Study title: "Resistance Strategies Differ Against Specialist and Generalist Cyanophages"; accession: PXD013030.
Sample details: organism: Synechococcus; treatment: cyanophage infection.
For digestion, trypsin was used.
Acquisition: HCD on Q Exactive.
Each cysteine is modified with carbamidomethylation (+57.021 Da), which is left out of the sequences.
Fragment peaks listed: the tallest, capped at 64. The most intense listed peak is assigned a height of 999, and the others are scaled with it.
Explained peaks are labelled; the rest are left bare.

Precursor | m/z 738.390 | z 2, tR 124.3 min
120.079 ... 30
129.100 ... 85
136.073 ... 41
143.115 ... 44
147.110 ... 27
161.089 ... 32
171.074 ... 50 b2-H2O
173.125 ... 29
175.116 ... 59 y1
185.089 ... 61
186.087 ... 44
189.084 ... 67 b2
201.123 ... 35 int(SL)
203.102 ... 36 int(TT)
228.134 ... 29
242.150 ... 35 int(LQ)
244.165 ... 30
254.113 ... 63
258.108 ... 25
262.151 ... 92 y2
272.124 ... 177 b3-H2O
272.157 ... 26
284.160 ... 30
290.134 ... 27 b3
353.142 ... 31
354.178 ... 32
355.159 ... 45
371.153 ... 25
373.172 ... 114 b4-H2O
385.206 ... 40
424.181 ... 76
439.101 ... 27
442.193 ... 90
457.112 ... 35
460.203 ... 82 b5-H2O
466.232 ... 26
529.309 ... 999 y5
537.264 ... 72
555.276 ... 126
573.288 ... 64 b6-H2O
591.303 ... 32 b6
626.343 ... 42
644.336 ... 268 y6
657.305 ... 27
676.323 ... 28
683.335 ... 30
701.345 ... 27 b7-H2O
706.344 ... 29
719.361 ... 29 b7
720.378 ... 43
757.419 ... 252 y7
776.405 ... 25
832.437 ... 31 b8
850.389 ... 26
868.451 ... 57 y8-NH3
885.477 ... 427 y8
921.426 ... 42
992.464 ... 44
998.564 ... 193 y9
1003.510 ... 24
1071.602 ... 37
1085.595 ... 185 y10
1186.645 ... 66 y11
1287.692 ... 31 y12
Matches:
  STTTSLQIDPGISR, probability 99%
Modified residues: none
Calculated mass: 1474.7627 Da
Cleavages seen: 10 of 13
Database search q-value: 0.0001
Order not shown by the fragments: S1-T2, P10-I12